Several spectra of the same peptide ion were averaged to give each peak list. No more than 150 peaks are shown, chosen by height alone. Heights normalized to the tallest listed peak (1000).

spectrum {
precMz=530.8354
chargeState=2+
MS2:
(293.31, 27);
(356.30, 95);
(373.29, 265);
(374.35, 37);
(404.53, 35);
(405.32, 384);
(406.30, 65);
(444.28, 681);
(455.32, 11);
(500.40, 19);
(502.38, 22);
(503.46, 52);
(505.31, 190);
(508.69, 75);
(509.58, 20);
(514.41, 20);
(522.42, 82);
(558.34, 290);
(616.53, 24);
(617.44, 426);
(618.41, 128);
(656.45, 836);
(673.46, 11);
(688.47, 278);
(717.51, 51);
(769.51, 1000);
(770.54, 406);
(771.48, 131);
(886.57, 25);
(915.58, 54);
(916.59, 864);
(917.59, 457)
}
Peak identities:
373.29	y3 +PTR
444.28	y4 +A
656.45	y6 +VL
769.51	y7 +L
405.32	b2 +(+144.10)-FL
617.44	b4 +VL
688.47	b5 +A
886.57	b7 +PT
356.30	y3-NH3
374.35	y3 M+1
406.30	b2 M+1
618.41	b4 M+1
770.54	y7 M+1
Suggested sequence: (+144.10)-FLVLAPTR
Conf.: 0.99
Explained intensity: 66%
Species: Arabidopsis thaliana
Residues the ladder does not order: V3-L4, P6-T7

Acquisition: Organism of origin: Arabidopsis thaliana. The fragments were produced by CID. Fragment m/z values are accurate only to about 0.5.